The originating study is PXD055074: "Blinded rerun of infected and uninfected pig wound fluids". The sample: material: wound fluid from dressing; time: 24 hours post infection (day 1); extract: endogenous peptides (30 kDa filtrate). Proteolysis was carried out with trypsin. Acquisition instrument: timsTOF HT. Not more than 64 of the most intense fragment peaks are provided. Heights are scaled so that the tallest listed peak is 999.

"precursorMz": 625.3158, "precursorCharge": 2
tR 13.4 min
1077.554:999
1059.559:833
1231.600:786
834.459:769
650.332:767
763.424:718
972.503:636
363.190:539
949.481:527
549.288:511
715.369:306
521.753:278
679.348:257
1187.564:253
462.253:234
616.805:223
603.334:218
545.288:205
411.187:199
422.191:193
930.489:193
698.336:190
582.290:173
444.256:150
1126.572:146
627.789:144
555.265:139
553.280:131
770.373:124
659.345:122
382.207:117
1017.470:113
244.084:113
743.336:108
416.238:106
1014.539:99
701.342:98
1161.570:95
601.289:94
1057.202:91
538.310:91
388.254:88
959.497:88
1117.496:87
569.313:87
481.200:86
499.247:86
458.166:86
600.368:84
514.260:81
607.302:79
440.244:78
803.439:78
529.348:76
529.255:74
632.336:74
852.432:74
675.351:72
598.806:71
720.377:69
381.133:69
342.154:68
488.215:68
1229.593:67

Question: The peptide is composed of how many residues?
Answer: It contains 12 residues.

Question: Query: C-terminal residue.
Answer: The residue is serine (S).

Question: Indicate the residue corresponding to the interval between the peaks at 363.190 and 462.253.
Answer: They sit 99.063 apart, and that matches valine (V) (residue mass 99.068).

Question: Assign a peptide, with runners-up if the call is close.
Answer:
- TAQDALTSVKES - 0.99

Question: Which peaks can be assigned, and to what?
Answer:
m/z 363.190: y3
m/z 462.253: y4
m/z 549.288: y5
m/z 650.332: y6
m/z 763.424: y7
m/z 382.207: y7++
m/z 834.459: y8
m/z 949.481: y9
m/z 1077.554: y10
m/z 701.342: b7
m/z 632.336: y6-H2O
m/z 582.290: b6-H2O
m/z 770.373: b8-H2O
m/z 1126.572: b11-H2O
m/z 616.805: parent-NH3++

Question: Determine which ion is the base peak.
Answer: The peak at m/z 1077.554 belongs to y10, i.e. the last 10 residues (QDALTSVKES), charge 1+.

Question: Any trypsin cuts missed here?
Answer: The number of missed sites is 1: after K10.